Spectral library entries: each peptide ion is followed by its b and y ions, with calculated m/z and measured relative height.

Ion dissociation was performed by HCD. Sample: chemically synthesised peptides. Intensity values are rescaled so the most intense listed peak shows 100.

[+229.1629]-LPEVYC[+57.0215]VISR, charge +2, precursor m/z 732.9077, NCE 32
175.119 → 8 = y1; 262.151 → 2 = y2; 343.254 → 59 = b1; 375.235 → 1 = y3;
474.303 → 1 = y4; 561.784 → 4 = y9(2+); 569.350 → 7 = b3; 634.334 → 3 = y5;
668.418 → 9 = b4; 797.397 → 6 = y6; 831.481 → 6 = b5; 896.466 → 11 = y7;
991.512 → 7 = b6; 1025.508 → 4 = y8; 1090.580 → 7 = b7; 1122.561 → 100 = y9;
1203.665 → 3 = b8; 1290.697 → 3 = b9

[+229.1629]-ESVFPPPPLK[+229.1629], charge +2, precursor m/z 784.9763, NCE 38
359.213 → 29 = b1; 376.276 → 32 = y1; 390.763 → 15 = y5(2+); 439.289 → 16 = y6(2+);
446.245 → 63 = b2; 489.360 → 5 = y2; 545.313 → 95 = b3; 586.413 → 36 = y3;
683.465 → 97 = y4; 692.382 → 100 = b4; 780.518 → 73 = y5; 789.434 → 13 = b5;
877.571 → 66 = y6; 886.487 → 1 = b6; 1024.639 → 6 = y7

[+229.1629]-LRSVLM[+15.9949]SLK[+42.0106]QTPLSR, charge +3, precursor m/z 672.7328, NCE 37
175.119 → 41 = y1; 236.648 → 10 = y4(2+); 250.181 → 6 = b2(2+); 262.151 → 15 = y2;
293.697 → 9 = b3(2+); 343.232 → 8 = b4(2+); 399.774 → 14 = b5(2+); 436.253 → 10 = y7(2+);
472.288 → 100 = y4; 473.291 → 39 = b6(2+); 516.807 → 18 = b7(2+); 573.336 → 71 = y5;
658.402 → 59 = b9(2+); 701.394 → 93 = y6; 722.431 → 18 = b10(2+); 772.955 → 18 = b11(2+);
798.540 → 10 = b5; 871.500 → 80 = y7; 984.584 → 24 = y8; 1032.607 → 7 = b7;
1071.616 → 22 = y9; 1145.691 → 11 = b8

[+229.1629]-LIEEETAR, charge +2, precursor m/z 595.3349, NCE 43
175.119 → 100 = y1; 246.156 → 15 = y2; 343.254 → 70 = b1; 347.204 → 38 = y3;
456.338 → 41 = b2; 476.246 → 26 = y4; 585.381 → 57 = b3; 605.289 → 26 = y5;
714.424 → 50 = b4; 734.332 → 13 = y6; 843.466 → 30 = b5; 847.416 → 23 = y7;
944.514 → 8 = b6

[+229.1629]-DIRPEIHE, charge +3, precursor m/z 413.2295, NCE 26
148.060 → 19 = y1; 285.119 → 13 = y2; 307.695 → 8 = b3(2+); 312.653 → 1 = y5(2+);
345.197 → 97 = b1; 356.221 → 1 = b4(2+); 398.203 → 4 = y3; 420.742 → 70 = b5(2+);
447.246 → 100 = y7(2+); 458.281 → 4 = b2; 477.285 → 56 = b6(2+); 545.814 → 56 = b7(2+);
624.299 → 11 = y5; 840.478 → 2 = b5; 953.562 → 3 = b6

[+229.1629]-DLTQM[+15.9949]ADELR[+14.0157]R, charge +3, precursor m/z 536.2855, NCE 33
173.121 → 1 = y2(2+); 175.119 → 33 = y1; 229.664 → 29 = y3(2+); 294.185 → 100 = y4(2+);
345.197 → 11 = b1; 345.236 → 1 = y2; 351.698 → 6 = y5(2+); 387.217 → 6 = y6(2+);
458.281 → 10 = b2; 460.735 → 2 = y7(2+); 559.329 → 13 = b3; 587.362 → 2 = y4;
631.830 → 3 = y10(2+); 687.387 → 11 = b4; 702.389 → 2 = y5; 716.869 → 5 = b10(2+);
773.426 → 1 = y6; 1020.487 → 4 = b7; 1149.530 → 1 = b8